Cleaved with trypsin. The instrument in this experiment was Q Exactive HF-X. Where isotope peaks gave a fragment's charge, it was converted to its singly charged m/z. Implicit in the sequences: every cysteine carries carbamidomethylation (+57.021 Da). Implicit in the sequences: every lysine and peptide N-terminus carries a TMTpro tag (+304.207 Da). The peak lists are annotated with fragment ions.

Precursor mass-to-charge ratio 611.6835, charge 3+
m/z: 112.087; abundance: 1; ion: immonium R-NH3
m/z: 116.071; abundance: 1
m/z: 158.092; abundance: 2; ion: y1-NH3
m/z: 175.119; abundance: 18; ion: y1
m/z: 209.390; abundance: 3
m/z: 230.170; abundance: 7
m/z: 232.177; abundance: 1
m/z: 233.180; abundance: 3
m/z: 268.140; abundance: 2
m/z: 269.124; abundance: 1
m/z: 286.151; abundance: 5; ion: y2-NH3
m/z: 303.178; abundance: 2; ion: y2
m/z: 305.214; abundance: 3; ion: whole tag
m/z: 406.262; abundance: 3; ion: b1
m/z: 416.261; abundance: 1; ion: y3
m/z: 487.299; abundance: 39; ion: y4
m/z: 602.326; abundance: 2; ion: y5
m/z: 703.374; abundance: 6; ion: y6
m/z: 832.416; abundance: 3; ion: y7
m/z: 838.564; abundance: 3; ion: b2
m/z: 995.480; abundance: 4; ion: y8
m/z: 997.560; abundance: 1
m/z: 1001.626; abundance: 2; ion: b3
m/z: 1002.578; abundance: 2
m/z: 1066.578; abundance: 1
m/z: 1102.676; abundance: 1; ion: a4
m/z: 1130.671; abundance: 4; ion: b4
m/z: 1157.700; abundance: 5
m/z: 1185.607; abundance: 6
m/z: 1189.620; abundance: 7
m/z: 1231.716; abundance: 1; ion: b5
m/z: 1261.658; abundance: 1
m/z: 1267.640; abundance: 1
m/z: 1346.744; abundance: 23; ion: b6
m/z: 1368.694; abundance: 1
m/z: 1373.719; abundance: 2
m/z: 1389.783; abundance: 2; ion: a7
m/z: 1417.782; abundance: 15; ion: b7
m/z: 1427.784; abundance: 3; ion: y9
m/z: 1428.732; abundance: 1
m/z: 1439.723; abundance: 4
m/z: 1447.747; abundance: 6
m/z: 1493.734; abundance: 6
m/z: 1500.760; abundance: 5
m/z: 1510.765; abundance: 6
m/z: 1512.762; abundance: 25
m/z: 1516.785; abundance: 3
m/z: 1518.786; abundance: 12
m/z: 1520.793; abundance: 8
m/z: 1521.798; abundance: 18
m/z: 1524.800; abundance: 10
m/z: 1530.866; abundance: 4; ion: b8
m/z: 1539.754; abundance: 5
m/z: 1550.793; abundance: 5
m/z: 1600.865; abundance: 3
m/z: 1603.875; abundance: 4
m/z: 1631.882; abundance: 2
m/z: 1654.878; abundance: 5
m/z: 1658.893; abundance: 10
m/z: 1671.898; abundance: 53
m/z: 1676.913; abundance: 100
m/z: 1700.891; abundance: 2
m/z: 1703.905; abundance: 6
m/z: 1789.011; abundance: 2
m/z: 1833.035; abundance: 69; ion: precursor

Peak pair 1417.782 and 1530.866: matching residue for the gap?
Gap: 113.084 | Match: leucine or isoleucine (L/I) | Residue mass: 113.084

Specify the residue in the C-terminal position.
It is arginine (R).

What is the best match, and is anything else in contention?
TKYETDAIQR
Match probability: 99%
Alternatives: n/a

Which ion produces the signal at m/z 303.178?
m/z 303.178 is due to y2, that is, the last 2 residues (QR), charge 1+.

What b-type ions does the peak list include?
b1, b2, b3, b4, b5, b6, b7 and b8.

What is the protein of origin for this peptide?
Myosin heavy chain, cardiac muscle isoform isoform X3 (LOC103050634, A0A9F2QWV4), residues 1463 to 1472 (shared; other genes: 8).

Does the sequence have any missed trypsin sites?
Total missed: 1 (after K2).